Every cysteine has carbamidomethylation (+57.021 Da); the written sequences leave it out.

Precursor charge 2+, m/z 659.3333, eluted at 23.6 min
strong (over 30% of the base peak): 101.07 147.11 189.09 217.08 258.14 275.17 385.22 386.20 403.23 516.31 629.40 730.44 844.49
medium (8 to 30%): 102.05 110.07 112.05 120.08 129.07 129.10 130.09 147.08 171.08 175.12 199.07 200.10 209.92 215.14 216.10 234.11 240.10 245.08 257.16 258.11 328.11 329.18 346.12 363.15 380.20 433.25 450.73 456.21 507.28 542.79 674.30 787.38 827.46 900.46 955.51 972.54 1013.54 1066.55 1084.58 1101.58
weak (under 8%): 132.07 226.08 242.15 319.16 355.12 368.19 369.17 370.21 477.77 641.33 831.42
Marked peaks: 147.11 = y1 | 275.17 = y2 | 403.23 = y3 | 516.31 = y4 | 629.40 = y5 | 730.44 = y6 | 844.49 = y7 | 972.54 = y8 | 1101.58 = y9 | 217.08 = b2 | 346.12 = b3 | 129.10 = y1-H2O | 130.09 = y1-NH3 | 257.16 = y2-H2O | 258.14 = y2-NH3 | 385.22 = y3-H2O | 386.20 = y3-NH3 | 827.46 = y7-NH3 | 955.51 = y8-NH3 | 477.77 = y8-H2O²⁺ | 199.07 = b2-H2O | 328.11 = b3-H2O | 189.09 = a2 | 215.14 = TL internal | 216.10 = NT internal | 240.10 = EQ-H2O internal | 242.15 = LQ internal | 245.08 = DE internal | 258.11 = EQ internal | 329.18 = NTL internal | 370.21 = LQQ internal | 101.07 = immonium Q | 102.05 = immonium E
Assignment: TDEQNTLLQQK
ID confidence: 99%
Lower-ranked matches: none in contention
PTMs: none
Intensity explained: 70%
Bond coverage: 9 of 10
Source protein: GRIP and coiled-coil domain-containing protein 2-like (LOC116301995, A0A6P8IJG5)
Precursor neutral mass: 1316.652 Da
Specificity: one end was not made by the enzyme

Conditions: Taxon: Actinia fragacea. Experimental condition: extract: SDT buffer protein extract, trypsin digest. Digested with trypsin. Spectra were acquired by HCD fragmentation; the instrument was Q Exactive HF.